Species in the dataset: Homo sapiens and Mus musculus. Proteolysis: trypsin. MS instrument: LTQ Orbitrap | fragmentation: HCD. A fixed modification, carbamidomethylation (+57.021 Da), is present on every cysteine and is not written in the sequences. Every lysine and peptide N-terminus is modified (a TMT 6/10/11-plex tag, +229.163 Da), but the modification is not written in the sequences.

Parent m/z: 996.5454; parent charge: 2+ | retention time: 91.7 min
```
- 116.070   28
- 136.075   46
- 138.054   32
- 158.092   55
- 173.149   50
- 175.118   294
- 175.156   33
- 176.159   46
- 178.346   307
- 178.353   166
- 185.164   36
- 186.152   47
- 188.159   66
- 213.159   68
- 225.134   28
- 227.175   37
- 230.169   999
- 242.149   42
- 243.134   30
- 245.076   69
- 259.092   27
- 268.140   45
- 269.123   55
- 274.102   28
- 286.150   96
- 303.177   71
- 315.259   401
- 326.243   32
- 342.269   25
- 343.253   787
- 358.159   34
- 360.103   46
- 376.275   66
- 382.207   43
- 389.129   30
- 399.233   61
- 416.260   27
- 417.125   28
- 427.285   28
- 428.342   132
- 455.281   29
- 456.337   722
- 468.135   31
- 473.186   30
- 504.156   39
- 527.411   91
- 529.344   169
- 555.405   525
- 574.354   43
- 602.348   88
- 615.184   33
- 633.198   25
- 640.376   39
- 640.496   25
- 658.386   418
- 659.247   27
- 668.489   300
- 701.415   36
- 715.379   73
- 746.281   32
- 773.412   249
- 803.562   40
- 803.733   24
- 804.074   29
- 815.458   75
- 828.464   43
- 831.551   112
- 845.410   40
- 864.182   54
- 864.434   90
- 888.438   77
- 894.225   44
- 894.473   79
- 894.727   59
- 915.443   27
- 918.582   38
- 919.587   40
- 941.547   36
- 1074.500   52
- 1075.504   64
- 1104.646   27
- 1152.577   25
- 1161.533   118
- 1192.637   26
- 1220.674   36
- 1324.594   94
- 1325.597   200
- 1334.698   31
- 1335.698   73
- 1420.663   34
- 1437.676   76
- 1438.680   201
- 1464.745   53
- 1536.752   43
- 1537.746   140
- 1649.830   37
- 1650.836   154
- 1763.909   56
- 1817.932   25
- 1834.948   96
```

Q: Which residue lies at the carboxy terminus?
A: Arginine, symbol R.

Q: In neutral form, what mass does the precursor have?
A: With 1.00728 as the proton mass, (m/z − 1.00728) × 2 = 1991.076 Da.

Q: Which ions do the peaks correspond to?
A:
y1	175.118
y2	303.177
y3	416.260
y4	529.344
y5	658.386
y6	773.412
y7	888.438
y9	1074.500
y10	1161.533
y11	1324.594
y12	1437.676
y13	1536.752
y14	1649.830
b1	343.253
b2	456.337
b3	555.405
b4	668.489
b5	831.551
b6	918.582
b8	1104.646
b10	1334.698
y1-NH3	158.092
y2-NH3	286.150
y3-NH3	399.233
y5-H2O	640.376
y12-NH3	1420.663
a1	315.259
a2	428.342
a3	527.411
a4	640.496
a5	803.562
internal-LV-CO	185.164
internal-LV	213.159
internal-LL	227.175
internal-LQ	242.149
internal-EL	243.134
internal-ED	245.076
internal-SGE	274.102
internal-LVL	326.243
internal-DEL	358.159
internal-EDD	360.103
internal-SGED	389.129
internal-GEDD	417.125
internal-DDEL	473.186
imm Y	136.075
whole tag	230.169
b6+i	919.587
y9+i	1075.504

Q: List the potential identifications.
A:
1. LLVLYSGEDDELLQR - confident, 99%

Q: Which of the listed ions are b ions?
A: b1, b2, b3, b4, b5, b6, b8 and b10.

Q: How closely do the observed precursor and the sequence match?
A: -0.8 ppm, based on a calculated m/z of 996.5462.

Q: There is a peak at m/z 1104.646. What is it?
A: The ion observed at m/z 1104.646 is b8. It represents the first 8 residues (LLVLYSGE), charge 1+.